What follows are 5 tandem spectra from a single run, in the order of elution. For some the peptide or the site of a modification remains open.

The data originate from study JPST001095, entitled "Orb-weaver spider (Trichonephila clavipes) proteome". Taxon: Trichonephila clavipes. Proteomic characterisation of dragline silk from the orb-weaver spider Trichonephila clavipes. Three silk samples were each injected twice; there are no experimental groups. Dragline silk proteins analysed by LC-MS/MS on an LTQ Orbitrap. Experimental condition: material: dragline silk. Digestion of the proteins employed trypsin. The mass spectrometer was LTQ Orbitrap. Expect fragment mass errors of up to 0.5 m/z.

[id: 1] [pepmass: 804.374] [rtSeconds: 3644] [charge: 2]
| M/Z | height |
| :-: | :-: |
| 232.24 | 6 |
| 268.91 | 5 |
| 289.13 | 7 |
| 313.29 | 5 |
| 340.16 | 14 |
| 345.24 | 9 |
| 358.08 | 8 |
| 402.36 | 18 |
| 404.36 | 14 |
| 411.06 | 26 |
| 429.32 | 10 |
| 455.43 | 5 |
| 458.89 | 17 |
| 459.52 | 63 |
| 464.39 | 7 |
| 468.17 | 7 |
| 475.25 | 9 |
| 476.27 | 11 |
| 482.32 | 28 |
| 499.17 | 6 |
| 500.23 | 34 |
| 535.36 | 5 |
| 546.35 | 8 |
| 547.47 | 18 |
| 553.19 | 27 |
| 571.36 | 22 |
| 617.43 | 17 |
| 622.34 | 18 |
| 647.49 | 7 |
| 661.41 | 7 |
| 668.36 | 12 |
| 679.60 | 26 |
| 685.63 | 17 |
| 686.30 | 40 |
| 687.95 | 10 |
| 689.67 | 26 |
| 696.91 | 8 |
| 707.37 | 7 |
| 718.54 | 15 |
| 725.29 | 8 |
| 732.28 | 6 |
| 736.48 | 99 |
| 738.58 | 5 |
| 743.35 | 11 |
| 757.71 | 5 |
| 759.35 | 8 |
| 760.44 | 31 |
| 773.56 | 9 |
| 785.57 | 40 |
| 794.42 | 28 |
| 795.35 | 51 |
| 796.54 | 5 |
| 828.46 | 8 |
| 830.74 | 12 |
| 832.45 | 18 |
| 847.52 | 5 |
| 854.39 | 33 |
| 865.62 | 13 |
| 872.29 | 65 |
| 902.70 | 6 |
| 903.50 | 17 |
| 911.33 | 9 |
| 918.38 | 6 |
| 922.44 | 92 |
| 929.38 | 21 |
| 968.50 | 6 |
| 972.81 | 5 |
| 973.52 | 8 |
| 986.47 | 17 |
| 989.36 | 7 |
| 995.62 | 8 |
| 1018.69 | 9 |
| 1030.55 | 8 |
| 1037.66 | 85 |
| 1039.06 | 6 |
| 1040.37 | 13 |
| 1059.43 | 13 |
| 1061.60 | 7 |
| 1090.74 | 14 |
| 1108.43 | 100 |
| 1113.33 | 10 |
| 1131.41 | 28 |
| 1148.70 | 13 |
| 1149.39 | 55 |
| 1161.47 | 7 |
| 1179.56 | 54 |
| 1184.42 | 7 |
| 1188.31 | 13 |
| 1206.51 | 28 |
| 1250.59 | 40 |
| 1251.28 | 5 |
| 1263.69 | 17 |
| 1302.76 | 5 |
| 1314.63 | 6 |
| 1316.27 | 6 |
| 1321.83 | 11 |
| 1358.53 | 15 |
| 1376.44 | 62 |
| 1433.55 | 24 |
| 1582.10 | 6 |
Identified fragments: 232.24: y2 +GR; 345.24: y3 +L; 402.36: y4 +G; 459.52: y5 +G; 622.34: y6 +Y; 679.60: y7 +G; 736.48: y8 +G; 865.62: y9 +E; 922.44: y10 +G; 1037.66: y11 +D; 1108.43: y12 +A; 1179.56: y13 +A; 1250.59: y14 +A; 1321.83: y15 +A; 696.91: y16^2 +A; 732.28: y17^2 +A; 358.08: b5; 429.32: b6 +A; 500.23: b7 +A; 571.36: b8 +A; 686.30: b9 +D; 743.35: b10 +G; 872.29: b11 +E; 929.38: b12 +G; 986.47: b13 +G; 1149.39: b14 +Y; 1206.51: b15 +G; 1263.69: b16 +G; 1376.44: b17 +L; 1433.55: b18 +G; 847.52: y9-H2O; 1161.47: y13-H2O; 340.16: b5-H2O; 411.06: b6-H2O; 482.32: b7-H2O; 553.19: b8-H2O; 668.36: b9-H2O; 725.29: b10-H2O; 854.39: b11-H2O; 911.33: b12-H2O; 968.50: b13-H2O; 1131.41: b14-H2O; 1358.53: b17-H2O; 795.35: precursor-H2O^2
Candidate: SGAAAAAADGEGGYGGLGR (confident)
Elemental formula: C65H102N22O26 | From protein: Major ampullate spidroin 3B variant 3 (MaSp3B3, A0A8X6WIM3) | Organism: Trichonephila clavipes

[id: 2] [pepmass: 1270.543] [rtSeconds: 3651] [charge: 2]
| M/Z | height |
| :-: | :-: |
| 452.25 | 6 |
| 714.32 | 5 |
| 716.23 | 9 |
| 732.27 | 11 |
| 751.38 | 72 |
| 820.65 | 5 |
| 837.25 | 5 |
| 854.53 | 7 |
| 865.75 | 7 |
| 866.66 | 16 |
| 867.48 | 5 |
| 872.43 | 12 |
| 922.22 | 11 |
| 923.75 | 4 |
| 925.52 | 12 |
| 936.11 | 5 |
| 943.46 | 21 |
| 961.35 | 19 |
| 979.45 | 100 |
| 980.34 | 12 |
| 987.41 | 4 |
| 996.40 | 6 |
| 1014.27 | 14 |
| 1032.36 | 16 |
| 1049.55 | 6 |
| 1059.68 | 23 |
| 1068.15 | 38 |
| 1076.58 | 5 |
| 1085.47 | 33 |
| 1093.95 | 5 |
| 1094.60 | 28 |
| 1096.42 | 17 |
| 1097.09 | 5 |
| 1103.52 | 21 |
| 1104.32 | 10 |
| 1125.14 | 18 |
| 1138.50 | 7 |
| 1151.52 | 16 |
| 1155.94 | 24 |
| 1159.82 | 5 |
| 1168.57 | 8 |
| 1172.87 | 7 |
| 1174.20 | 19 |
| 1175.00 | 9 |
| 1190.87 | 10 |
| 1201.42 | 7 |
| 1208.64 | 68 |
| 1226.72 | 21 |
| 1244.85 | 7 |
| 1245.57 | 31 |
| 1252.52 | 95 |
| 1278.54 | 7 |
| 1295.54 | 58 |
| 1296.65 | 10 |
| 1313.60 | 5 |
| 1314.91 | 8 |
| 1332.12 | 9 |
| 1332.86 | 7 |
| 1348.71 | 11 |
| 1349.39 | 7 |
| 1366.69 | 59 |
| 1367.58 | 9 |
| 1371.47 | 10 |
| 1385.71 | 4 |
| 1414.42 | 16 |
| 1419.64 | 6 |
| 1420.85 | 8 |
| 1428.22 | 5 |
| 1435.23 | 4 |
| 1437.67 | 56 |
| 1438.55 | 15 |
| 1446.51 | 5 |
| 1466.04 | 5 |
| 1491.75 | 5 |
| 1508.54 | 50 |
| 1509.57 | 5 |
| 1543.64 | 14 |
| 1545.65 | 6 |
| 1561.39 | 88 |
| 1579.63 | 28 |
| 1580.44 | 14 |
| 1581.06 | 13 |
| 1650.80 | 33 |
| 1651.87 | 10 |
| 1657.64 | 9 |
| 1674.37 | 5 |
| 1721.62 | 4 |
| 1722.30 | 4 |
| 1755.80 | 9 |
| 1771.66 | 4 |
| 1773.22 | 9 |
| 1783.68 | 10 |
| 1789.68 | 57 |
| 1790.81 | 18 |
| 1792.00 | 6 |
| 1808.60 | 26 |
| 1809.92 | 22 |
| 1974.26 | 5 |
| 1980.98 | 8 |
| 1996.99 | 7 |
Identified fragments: 452.25: y4; 751.38: y8; 922.22: y10 +GN; 979.45: y11 +G; 1094.60: y12 +N[+0.9840]; 1151.52: y13 +G; 1208.64: y14 +G; 1295.54: y15 +S; 1366.69: y16 +A; 1437.67: y17 +A; 1508.54: y18 +A; 1579.63: y19 +A; 1650.80: y20 +A; 1721.62: y21 +A; 1808.60: y22 +S; 1980.98: y24 +GD; 1068.15: y26^2 +PG; 1096.42: y27^2 +G; 1125.14: y28^2 +G; 1168.57: y29^2 +S; 732.27: b9; 961.35: b12 +SAA; 1032.36: b13 +A; 1103.52: b14 +A; 1245.57: b16 +AA; 1446.51: b19 +SGG; 1561.39: b20 +N[+0.9840]; 1789.68: b23 +GGN; 1076.58: y12-H2O; 1278.54: y15-NH3; 1419.64: y17-H2O; 1491.75: y18-NH3; 714.32: b9-H2O; 872.43: b11-H2O; 943.46: b12-H2O; 1014.27: b13-H2O; 1085.47: b14-H2O; 1371.47: b18-H2O; 1543.64: b20-H2O; 1657.64: b22-H2O; 1771.66: b23-H2O; 980.34: y11 13C; 1104.32: b14 13C; 1296.65: y15 13C; 1367.58: y16 13C; 1438.55: y17 13C; 1509.57: y18 13C; 1580.44: y19 13C; 1651.87: y20 13C; 1790.81: b23 13C
Candidate: FGSGGPGGDSAAAAAASGGN[+0.9840]GGNGQGGYGGR (probable); FGSGGPGGDSAAAAAASGGNGGN[+0.9840]GQGGYGGR (unlikely)
The fragments leave the site open.
Elemental formula: C101H150N36O42 | From protein: Major ampullate spidroin 1B variant 1 (MaSp1B1, A0A8X6WIH2) | Organism: Trichonephila clavipes

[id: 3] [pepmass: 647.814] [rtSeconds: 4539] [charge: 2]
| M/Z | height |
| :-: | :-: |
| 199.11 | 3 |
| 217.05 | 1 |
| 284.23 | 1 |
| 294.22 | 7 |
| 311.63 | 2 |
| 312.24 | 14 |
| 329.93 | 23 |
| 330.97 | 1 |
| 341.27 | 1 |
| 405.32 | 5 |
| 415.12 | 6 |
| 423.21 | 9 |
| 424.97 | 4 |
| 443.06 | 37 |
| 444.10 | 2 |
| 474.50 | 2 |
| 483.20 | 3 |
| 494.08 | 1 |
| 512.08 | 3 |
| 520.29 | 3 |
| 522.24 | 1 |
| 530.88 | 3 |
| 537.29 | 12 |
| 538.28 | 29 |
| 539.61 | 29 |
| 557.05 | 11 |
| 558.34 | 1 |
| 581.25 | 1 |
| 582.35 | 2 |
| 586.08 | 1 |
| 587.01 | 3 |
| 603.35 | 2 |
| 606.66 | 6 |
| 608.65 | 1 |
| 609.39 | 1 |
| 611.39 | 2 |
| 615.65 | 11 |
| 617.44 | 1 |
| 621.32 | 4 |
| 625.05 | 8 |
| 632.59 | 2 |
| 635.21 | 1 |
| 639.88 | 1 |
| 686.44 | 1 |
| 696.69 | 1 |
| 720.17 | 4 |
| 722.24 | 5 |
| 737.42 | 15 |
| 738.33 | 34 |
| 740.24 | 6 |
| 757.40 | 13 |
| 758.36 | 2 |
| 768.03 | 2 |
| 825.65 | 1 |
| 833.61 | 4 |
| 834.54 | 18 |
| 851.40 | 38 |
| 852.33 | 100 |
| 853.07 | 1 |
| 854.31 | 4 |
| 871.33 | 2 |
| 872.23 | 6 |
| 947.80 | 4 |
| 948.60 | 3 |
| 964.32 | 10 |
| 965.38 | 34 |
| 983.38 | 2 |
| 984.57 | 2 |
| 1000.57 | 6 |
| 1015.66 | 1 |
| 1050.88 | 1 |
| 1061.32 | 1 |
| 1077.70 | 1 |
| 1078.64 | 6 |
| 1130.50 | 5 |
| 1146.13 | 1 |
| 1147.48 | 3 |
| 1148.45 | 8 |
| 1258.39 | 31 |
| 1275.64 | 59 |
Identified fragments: 294.22: y2 +M[+15.9949]K; 423.21: y3 +E; 538.28: y4 +N[+0.9840]; 738.33: y6 +SI; 852.33: y7 +N; 965.38: y8 +I; 483.20: y8^2; 1078.64: y9 +L; 539.61: y9^2; 329.93: b3 +DTL; 443.06: b4 +I; 557.05: b5 +N; 757.40: b7 +SI; 872.23: b8 +N[+0.9840]; 1148.45: b10 +EM[+15.9949]; 520.29: y4-H2O; 720.17: y6-H2O; 834.54: y7-H2O; 199.11: b2-H2O; 312.24: b3-H2O; 740.24: b7-NH3; 854.31: b8-H2O; 983.38: b9-H2O; 1130.50: b10-H2O; 415.12: a4; 444.10: b4 13C; 758.36: b7 13C
Candidate: DTLINSIN[+0.9840]EM[+15.9949]K (likely); DTLIN[+0.9840]SINEM[+15.9949]K (unlikely)
The fragments leave the site open.

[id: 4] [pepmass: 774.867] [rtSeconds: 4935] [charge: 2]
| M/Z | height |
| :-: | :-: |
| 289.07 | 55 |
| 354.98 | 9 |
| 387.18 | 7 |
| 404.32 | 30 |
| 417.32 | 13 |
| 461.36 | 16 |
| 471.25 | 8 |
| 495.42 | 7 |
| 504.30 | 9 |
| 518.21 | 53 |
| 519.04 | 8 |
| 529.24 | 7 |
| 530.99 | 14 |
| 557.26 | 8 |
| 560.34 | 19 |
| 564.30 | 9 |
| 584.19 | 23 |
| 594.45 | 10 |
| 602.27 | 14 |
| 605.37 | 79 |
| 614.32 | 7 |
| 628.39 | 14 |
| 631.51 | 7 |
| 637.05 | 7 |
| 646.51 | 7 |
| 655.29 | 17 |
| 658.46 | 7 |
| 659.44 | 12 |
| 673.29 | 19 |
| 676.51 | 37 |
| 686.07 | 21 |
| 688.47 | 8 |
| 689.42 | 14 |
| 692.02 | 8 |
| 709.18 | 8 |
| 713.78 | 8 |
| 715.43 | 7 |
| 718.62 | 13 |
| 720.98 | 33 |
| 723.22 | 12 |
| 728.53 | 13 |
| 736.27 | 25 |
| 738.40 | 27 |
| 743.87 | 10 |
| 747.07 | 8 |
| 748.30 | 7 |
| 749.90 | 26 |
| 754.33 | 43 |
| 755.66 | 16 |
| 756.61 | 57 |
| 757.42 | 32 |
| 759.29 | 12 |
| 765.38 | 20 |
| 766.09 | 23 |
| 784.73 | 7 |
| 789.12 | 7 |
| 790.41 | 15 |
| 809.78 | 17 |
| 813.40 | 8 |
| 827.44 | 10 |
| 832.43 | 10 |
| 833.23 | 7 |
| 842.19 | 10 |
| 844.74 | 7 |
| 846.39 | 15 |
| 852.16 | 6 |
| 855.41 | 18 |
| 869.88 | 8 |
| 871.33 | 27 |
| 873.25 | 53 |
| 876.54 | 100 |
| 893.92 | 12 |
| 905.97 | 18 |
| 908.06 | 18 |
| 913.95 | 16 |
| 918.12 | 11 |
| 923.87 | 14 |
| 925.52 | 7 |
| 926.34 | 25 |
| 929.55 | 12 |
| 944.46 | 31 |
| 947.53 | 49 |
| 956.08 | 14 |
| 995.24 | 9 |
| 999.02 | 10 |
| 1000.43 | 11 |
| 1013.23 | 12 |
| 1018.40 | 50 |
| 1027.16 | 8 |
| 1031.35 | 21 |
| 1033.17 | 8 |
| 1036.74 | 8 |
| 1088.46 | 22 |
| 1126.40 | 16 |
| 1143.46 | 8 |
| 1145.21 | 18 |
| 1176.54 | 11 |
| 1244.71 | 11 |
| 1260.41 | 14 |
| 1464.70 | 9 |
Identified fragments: 289.07: y3 +GGR; 404.32: y4 +N[+0.9840]; 461.36: y5 +G; 518.21: y6 +G; 605.37: y7 +S; 676.51: y8 +A; 876.54: y10 +VT; 947.53: y11 +A; 1018.40: y12 +A; 1176.54: y14 +SA; 646.51: y15^2 +D; 602.27: b7; 673.29: b8 +A; 873.25: b10 +VT; 944.46: b11 +A; 1031.35: b12 +S; 1088.46: b13 +G; 1260.41: b15 +GN[+0.9840]; 387.18: y4-NH3; 658.46: y8-H2O; 759.29: y9-H2O; 1000.43: y12-H2O; 584.19: b7-H2O; 655.29: b8-H2O; 754.33: b9-H2O; 855.41: b10-H2O; 766.09: precursor-H2O^2; 519.04: y6 13C
Candidate: LGSDSAAAVTASGGN[+0.9840]GGR (confident)
Elemental formula: C60H101N21O27 | From protein: Major ampullate spidroin 1B variant 1 (MaSp1B1, A0A8X6WIH2) | Organism: Trichonephila clavipes

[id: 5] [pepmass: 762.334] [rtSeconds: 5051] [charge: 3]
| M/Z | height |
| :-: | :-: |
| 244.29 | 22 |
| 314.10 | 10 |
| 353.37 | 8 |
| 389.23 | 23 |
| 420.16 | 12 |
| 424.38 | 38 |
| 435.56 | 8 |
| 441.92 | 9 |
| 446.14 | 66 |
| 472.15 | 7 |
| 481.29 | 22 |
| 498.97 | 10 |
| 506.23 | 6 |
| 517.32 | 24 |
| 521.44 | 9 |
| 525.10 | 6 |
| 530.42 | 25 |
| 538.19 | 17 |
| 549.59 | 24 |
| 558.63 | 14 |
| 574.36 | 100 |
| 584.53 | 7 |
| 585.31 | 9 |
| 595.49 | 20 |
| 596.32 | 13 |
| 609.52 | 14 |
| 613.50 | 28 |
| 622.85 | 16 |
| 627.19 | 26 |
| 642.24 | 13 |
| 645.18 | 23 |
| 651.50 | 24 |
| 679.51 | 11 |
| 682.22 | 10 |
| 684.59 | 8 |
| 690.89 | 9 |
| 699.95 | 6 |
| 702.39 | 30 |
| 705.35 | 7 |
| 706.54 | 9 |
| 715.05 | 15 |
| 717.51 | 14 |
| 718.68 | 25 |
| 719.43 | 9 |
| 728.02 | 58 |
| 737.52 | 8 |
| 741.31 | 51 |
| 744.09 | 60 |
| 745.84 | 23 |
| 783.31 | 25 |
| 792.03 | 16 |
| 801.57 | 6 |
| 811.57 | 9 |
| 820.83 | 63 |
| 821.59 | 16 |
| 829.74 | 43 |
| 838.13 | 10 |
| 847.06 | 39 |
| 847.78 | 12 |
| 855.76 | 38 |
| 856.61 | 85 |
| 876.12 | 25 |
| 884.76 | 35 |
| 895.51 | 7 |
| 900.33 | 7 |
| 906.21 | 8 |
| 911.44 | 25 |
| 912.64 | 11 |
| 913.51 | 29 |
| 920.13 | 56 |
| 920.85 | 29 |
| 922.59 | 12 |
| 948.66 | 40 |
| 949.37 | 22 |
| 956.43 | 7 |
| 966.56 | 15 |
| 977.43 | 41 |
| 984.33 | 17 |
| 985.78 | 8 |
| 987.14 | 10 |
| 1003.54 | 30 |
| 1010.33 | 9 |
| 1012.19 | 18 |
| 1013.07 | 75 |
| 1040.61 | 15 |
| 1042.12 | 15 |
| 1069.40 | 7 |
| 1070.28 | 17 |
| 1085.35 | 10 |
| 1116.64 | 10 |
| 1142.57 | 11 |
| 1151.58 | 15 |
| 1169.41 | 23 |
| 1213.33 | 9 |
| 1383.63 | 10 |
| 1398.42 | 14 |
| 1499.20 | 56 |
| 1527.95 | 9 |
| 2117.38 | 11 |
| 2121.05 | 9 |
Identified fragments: 900.33: y17^2; 948.66: y18^2 +P; 389.23: b4; 977.43: b10; 855.76: b17^2; 920.13: b18^2 +K; 984.33: b19^2 +K; 1070.28: b21^2 +GN[+0.9840]; 609.52: b12-H2O^2; 847.06: b17-H2O^2; 1003.54: b20-H2O^2
Candidate: SSLTPSDSDSEESDGTDKKGN[+0.9840]K (possible); SSLTPSDSDSEESDGTDKKGNK with an M+1 precursor (unlikely)
A deamidated peptide is hard to tell from a heavier isotope of the unmodified one.
From protein: dolichyl-diphosphooligosaccharide--protein glycotransferase (STT3B, A0A8X6V0A5) | Organism: Trichonephila clavipes